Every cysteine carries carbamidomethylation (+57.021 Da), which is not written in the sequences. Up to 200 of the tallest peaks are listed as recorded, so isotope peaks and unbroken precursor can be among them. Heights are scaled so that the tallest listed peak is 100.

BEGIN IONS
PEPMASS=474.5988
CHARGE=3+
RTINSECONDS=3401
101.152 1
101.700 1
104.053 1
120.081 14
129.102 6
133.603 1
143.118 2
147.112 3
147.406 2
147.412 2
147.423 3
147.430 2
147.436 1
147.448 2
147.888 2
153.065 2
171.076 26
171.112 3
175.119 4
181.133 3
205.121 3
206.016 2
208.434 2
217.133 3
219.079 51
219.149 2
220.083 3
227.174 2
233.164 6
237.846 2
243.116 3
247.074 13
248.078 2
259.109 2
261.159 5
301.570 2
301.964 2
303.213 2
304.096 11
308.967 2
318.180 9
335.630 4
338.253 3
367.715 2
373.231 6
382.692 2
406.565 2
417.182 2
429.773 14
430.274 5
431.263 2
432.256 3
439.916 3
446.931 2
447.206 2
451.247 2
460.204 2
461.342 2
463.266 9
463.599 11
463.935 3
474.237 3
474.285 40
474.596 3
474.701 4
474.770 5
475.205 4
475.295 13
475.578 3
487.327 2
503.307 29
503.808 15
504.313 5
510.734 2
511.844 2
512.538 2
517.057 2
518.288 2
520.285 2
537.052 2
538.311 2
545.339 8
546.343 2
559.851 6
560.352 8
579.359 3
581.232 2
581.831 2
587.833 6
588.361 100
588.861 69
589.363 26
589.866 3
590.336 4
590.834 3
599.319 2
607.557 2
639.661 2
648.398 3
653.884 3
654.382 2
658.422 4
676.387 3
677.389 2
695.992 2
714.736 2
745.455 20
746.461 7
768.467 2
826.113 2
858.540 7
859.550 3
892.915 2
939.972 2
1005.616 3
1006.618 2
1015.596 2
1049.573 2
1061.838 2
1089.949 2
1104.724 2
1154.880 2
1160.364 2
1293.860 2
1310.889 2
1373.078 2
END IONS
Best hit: DMGLFLSLIEKR
Estimated confidence: 99%
PTMs: none
Elemental formula: C64H108N16O18S
Calculated monoisotopic mass: 1420.7748 Da
Error: -0.2 ppm
Bonds covered: 11 of 11
Precursor neutral mass: 1420.775 Da
Fragment assignments: 104.053 -> imm M | 120.081 -> imm F | 143.118 -> int. GL-CO | 171.112 -> int. GL | 175.119 -> y1 | 219.079 -> a2 | 220.083 -> a2 iso1 | 227.174 -> int. LI | 233.164 -> int. LF-CO | 247.074 -> b2 | 248.078 -> b2 iso1 | 261.159 -> int. LF | 303.213 -> y2 | 304.096 -> b3 | 318.180 -> int. GLF | 373.231 -> y6++ | 417.182 -> b4 | 429.773 -> y7++ | 430.274 -> y7++ iso1 | 431.263 -> int. GLFL | 432.256 -> y3 | 474.596 -> prec+++ | 503.307 -> y8++ | 503.808 -> y8++ iso1 | 504.313 -> y8++ iso2 | 545.339 -> y4 | 546.343 -> y4 iso1 | 559.851 -> y9++ | 560.352 -> y9++ iso1 | 579.359 -> y10-H2O++ | 588.361 -> y10++ | 588.861 -> y10++ iso1 | 589.363 -> y10++ iso2 | 589.866 -> y10++ iso3 | 653.884 -> y11++ | 654.382 -> y11++ iso1 | 658.422 -> y5 | 745.455 -> y6 | 746.461 -> y6 iso1 | 858.540 -> y7 | 859.550 -> y7 iso1 | 1005.616 -> y8 | 1006.618 -> y8 iso1

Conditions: Fragmented using HCD. No biological sample was used; the peptides were synthesised.